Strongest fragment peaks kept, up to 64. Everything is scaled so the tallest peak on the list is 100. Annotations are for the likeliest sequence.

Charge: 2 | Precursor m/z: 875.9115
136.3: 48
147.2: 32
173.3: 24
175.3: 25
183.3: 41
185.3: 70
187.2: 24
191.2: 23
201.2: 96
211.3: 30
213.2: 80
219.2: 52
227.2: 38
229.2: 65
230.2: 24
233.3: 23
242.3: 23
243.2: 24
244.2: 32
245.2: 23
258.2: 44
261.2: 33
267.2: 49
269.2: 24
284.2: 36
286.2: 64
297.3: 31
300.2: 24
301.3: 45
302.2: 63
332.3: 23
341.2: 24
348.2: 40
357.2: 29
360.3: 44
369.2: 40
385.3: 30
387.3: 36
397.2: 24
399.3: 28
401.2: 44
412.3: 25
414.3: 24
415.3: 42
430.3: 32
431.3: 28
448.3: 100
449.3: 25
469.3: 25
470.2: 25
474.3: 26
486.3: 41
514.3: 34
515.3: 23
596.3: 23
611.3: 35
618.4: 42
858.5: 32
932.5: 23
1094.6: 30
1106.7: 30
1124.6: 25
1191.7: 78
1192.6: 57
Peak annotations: 448.3 is y3, 611.3 is y4, 1124.6 is y9, 229.2 is b2, 401.2 is b4, 514.3 is b5, 211.3 is b2-H2O, 201.2 is a2, 136.3 is imm. Y, 449.3 is y3 13C
Possible identities: {"VEDGLLDGEVLYHEY": "fairly high"}
PTMs: none
Calculated monoisotopic mass: 1749.8097 Da
Precursor error: -0.7 ppm
Matched intensity: 21%
Backbone bonds with an ion: 6 of 14
From protein: Protein Peter pan (411953, A0A7M7R9H9)
Observed mass: 1749.808 Da

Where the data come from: The sample material stems from Apis mellifera. Sample details: material: hemocytes; extract: cell-surface tryptic shaving peptides. Cleaved with trypsin. The peptide ions were fragmented by HCD; the mass spectrometer was Orbitrap Exploris 240. Fragments were measured at unit resolution, so match them within 0.5 m/z.